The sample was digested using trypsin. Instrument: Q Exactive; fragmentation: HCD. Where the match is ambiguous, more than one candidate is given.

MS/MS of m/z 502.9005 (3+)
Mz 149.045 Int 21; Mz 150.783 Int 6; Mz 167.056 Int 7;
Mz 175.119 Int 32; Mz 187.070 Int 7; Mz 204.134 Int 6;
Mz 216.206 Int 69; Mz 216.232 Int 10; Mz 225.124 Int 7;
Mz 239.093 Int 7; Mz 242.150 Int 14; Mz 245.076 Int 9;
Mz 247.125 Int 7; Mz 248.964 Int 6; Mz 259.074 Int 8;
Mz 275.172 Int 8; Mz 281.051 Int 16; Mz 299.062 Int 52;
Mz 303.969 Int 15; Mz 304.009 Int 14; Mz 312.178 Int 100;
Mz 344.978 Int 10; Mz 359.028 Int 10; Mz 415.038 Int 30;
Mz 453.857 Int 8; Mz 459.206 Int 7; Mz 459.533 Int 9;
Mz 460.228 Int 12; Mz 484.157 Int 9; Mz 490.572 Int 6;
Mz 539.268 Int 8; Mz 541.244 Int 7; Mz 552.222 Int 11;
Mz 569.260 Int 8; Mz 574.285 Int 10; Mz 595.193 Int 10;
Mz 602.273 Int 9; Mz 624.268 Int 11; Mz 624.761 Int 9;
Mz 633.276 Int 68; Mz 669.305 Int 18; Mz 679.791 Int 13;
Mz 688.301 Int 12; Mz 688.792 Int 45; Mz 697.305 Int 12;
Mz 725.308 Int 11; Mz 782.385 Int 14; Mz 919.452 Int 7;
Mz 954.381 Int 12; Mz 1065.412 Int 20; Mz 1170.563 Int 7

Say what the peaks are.
175.119 y1 +R; 312.178 y2 +H; 541.244 y4 +ND; 669.305 y5 +Q; 782.385 y6 +L; 919.452 y7 +H; 460.228 y7^2+; 633.276 y10^2+ +GC[Carbamidomethyl]E; 697.305 y11^2+ +Q; 242.150 b2 +IQ; 459.206 b4 +GC[Carbamidomethyl]; 725.308 b6 +EH; 624.268 y10-18^2+; 624.761 y10-17^2+; 688.301 y11-18^2+; 688.792 y11-17^2+; 225.124 b2-17; 484.157 int. GC[Carbamidomethyl]EH

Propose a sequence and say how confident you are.
IQGC[Carbamidomethyl]EHLQNDHR [firm]

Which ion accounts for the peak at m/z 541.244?
m/z 541.244 is assigned as y4, that is, the last 4 residues (NDHR), charge 1+.

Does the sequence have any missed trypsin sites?
None present.

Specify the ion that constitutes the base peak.
The m/z 312.178 peak is y2, meaning the last 2 residues (HR), charge 1+.